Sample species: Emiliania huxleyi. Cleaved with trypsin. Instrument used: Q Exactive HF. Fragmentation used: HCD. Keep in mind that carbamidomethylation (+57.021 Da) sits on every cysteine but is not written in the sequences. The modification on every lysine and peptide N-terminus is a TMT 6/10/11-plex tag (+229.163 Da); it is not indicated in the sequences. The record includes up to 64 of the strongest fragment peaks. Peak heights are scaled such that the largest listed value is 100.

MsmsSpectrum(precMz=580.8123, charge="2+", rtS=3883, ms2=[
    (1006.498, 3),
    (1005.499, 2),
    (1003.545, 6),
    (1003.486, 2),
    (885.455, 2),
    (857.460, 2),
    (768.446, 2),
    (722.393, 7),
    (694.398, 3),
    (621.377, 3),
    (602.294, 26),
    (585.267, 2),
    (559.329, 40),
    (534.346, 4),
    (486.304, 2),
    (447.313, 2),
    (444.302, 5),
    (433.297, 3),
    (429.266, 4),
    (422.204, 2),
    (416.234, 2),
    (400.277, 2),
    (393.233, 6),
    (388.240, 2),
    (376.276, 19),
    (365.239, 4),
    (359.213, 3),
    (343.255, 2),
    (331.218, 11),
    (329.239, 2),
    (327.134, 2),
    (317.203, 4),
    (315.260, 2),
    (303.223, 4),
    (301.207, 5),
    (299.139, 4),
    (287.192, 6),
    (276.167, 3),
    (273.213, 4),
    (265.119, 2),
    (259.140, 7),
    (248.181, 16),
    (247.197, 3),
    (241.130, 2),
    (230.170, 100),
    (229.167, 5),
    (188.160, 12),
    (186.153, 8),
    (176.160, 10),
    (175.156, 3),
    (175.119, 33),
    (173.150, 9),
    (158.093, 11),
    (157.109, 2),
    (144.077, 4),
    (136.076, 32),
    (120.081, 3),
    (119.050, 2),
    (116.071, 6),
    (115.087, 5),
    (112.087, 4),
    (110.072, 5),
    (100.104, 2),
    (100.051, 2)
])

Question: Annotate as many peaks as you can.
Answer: 175.12 = y(1) +R, 276.17 = y(2) +T, 602.29 = y(4) +YY, 331.22 = b(1) +T, 444.30 = b(2) +L, 559.33 = b(3) +D, 722.39 = b(4) +Y, 885.46 = b(5) +Y, 157.11 = y(1)-H2O, 158.09 = y(1)-NH3, 259.14 = y(2)-NH3, 422.20 = y(3)-NH3, 585.27 = y(4)-NH3, 303.22 = a(1), 694.40 = a(4), 857.46 = a(5), 112.09 = immonium R-NH3, 136.08 = immonium Y, 230.17 = intact tag

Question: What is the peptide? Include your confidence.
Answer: TLDYYTR, 99%

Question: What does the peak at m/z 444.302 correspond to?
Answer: Peak m/z 444.302 -> b(2): the first 2 residues (TL), charge 1+.

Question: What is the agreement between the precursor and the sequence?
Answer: We calculate m/z 580.8111, so the error is +2.1 ppm.

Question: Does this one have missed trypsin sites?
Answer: No, none.

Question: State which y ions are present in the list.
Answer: y1, y2 and y4.